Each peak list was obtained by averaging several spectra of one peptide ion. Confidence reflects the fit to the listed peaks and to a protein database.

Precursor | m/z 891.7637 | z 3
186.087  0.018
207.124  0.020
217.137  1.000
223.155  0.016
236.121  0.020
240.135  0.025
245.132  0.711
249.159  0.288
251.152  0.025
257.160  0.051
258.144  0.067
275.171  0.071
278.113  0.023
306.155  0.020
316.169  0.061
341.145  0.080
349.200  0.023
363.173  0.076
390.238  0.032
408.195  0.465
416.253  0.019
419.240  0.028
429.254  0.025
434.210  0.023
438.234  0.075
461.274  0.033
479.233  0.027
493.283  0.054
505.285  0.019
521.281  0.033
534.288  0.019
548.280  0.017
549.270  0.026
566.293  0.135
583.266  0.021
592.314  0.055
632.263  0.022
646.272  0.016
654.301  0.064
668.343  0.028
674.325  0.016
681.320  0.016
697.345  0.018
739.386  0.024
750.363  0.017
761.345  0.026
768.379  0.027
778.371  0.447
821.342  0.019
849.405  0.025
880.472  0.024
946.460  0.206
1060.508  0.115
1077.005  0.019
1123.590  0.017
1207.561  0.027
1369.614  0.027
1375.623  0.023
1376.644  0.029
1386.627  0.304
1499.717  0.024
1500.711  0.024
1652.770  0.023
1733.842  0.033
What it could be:
  MLYLAYNAPHLPNDNPAPDQYQK, 0.99
Calculated mass: 2672.2693 Da
Bond coverage: 14 of 22
From protein: Uncharacterized sulfatase YdeN (ydeN, P77318)
Protein positions: 277-299
Marked peaks:
NA internal	186.087
a2	217.137
HL-28 internal	223.155
b2	245.132
HL internal	251.152
y2-18	257.160
y2-17	258.144
y2	275.171
YN internal	278.113
APH internal	306.155
PDQ internal	341.145
LYL internal	390.238
b3	408.195
APHL internal	419.240
y3	438.234
LYLA internal	461.274
a4	493.283
b4	521.281
y4-18	548.280
y4-17	549.270
y4	566.293
b5	592.314
PDQYQ internal	632.263
PHLPND internal	674.325
y5	681.320
y13(2+)	750.363
y6-17	761.345
y6	778.371
y7	849.405
y8	946.460
y9	1060.508
y19(2+)	1077.005
y12	1386.627
y13	1499.717
y13+i	1500.711

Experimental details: Species of origin: Escherichia coli. The experiment used HCD for fragmentation.